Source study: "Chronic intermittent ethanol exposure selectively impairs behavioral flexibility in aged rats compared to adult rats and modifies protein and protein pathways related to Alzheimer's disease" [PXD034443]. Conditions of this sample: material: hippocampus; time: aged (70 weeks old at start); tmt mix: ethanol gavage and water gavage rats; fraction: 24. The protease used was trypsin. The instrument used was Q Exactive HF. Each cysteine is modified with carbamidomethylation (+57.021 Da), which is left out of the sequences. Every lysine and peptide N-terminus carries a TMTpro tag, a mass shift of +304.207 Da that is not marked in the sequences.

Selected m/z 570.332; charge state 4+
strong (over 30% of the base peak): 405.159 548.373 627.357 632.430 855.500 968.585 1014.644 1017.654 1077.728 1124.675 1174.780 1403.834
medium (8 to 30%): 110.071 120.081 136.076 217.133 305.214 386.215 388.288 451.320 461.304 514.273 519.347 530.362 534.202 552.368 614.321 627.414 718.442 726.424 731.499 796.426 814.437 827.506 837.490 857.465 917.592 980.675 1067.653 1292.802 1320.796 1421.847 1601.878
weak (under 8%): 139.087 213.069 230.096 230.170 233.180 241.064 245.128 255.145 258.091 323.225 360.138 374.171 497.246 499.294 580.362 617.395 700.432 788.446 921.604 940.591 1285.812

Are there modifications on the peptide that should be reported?
Modifications to report: none.

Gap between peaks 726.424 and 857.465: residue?
The match is methionine (M): gap 131.041, residue mass 131.040.

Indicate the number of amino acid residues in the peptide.
20 residues in total.

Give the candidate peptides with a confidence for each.
VGGVTHLVGPVTMVLQGGPR (99%)

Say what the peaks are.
[(386.215, "y4+"), (514.273, "y5+"), (627.357, "y6+"), (726.424, "y7+"), (857.465, "y8+"), (461.304, "b2+"), (617.395, "b4+"), (718.442, "b5+"), (855.500, "b6+"), (968.585, "b7+"), (1067.653, "b8+"), (1124.675, "b9+"), (1320.796, "b11+"), (1421.847, "b12+"), (255.145, "y2-NH3+"), (497.246, "y5-NH3+"), (700.432, "b5-H2O+"), (837.490, "b6-H2O+"), (1403.834, "b12-H2O+"), (827.506, "a6+"), (940.591, "a7+"), (1292.802, "a11+"), (110.071, "imm(H)"), (305.214, "tag ion")]

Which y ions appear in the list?
y4, y5, y6, y7 and y8.

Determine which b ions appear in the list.
b2, b4, b5, b6, b7, b8, b9, b11 and b12.